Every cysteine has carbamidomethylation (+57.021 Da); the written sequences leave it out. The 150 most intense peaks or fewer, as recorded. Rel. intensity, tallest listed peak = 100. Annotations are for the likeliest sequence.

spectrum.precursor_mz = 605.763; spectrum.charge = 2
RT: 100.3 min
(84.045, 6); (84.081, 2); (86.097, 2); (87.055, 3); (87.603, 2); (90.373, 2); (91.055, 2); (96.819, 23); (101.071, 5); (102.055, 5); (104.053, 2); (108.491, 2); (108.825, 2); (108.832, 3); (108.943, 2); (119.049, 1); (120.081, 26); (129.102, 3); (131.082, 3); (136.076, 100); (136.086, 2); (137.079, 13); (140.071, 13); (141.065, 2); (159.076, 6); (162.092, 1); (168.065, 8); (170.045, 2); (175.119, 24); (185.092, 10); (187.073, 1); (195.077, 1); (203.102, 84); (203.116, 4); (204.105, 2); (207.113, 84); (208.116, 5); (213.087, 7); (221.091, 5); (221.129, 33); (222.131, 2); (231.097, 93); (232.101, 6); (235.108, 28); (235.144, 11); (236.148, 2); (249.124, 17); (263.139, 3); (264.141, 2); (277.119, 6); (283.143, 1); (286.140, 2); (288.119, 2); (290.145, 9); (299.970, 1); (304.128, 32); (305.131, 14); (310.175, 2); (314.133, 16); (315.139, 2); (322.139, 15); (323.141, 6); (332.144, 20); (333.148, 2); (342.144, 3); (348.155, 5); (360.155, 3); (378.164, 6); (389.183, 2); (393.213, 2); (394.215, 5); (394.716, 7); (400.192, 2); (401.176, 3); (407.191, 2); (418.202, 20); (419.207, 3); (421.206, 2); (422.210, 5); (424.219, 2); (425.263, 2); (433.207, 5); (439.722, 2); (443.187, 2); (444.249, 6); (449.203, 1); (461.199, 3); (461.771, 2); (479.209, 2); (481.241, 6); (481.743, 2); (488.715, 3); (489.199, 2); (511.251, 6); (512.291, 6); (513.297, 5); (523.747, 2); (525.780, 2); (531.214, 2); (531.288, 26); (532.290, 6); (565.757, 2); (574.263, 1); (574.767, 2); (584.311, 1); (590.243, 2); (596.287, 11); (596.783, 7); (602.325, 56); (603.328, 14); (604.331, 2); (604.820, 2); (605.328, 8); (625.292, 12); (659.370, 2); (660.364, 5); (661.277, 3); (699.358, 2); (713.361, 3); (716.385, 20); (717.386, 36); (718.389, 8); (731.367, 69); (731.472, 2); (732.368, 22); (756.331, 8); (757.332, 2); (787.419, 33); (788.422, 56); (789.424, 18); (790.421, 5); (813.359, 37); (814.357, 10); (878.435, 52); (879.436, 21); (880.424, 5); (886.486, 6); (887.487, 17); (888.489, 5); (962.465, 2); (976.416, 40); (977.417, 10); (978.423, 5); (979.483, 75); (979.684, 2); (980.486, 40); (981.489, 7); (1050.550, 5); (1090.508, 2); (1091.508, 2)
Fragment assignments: 310.18: y2 +YK, 424.22: y3 +N, 511.25: y4 +S, 625.29: y5 +N, 756.33: y6 +M, 813.36: y7 +G, 976.42: y8 +Y, 488.72: y8++, 235.11: b2 +SF, 129.10: y1-H2O, 407.19: y3-NH3, 207.11: a2, 84.08: immonium K-NH3, 87.06: immonium N, 104.05: immonium M, 120.08: immonium F, 136.08: immonium Y, 137.08: immonium Y M+1, 208.12: a2 M+1, 757.33: y6 M+1, 814.36: y7 M+1, 977.42: y8 M+1, 978.42: y8 M+2
Candidates, best first:
1. SFYGMNSNYK (firm, 99%)
Bonds covered: 7 of 9; Residues the ladder does not order: S1-F2, Y9-K10
Probable second peptide in the scan: TETFEALQDR (2+, m/z 605.29): 175.12: y1, 231.10: b2, 290.15: y2, 332.14: b3, 418.20: y3, 531.29: y4, 602.33: y5, 731.37: y6, 878.44: y7, 979.48: y8

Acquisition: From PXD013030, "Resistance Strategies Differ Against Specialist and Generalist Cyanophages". Recorded for this sample: organism: Synechococcus; treatment: cyanophage infection. Enzyme: trypsin. Mass spectrometer: Q Exactive. Fragmentation method: HCD.